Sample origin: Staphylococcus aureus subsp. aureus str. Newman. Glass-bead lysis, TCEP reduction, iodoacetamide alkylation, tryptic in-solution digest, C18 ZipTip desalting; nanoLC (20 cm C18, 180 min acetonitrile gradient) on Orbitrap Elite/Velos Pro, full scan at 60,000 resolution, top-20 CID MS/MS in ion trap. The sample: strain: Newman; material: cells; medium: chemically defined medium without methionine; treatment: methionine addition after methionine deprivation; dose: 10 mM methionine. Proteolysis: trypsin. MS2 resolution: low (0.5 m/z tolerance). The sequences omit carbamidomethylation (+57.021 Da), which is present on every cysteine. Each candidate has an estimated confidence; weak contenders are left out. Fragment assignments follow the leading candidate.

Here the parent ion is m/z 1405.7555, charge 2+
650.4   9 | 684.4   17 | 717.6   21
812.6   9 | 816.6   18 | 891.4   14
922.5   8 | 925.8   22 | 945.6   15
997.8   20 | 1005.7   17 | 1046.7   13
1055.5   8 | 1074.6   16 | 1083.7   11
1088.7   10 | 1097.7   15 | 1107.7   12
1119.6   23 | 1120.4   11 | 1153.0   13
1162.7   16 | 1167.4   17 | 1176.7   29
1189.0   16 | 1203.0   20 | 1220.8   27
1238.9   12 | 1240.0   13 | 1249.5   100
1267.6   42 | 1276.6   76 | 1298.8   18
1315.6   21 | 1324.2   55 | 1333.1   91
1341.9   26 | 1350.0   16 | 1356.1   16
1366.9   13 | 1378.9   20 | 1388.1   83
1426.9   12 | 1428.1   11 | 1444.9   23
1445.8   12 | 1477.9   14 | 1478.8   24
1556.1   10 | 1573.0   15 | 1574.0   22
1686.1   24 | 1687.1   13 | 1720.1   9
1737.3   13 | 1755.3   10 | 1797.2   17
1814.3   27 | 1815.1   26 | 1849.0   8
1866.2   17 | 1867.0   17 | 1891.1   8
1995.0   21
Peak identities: 650.4 -> b6-H2O, 717.6 -> y7, 816.6 -> y8, 945.6 -> y9, 997.8 -> b9, 1074.6 -> y10, 1097.7 -> a10, 1107.7 -> b10-H2O, 1220.8 -> b11-H2O, 1238.9 -> b11, 1249.5 -> y22++, 1276.6 -> b23++, 1298.8 -> y12-NH3, 1333.1 -> b24++, 1350.0 -> b12-NH3, 1366.9 -> b12, 1426.9 -> y13-H2O, 1428.1 -> y13-H2O 13C, 1444.9 -> y13, 1445.8 -> y13 13C, 1477.9 -> b13-H2O, 1478.8 -> b13-NH3, 1573.0 -> y14, 1686.1 -> y15, 1687.1 -> y15 13C, 1720.1 -> b15-NH3, 1737.3 -> b15, 1797.2 -> y16-NH3, 1814.3 -> y16, 1815.1 -> y16 13C, 1849.0 -> b16-NH3, 1866.2 -> b16, 1995.0 -> b17
ID: EALPKEEAEKLKEQLEEVGATVEIK [50%] / EALPKEEAEKLKEQLEEVGATVELK [50%]
I/L variants: identical fragment masses.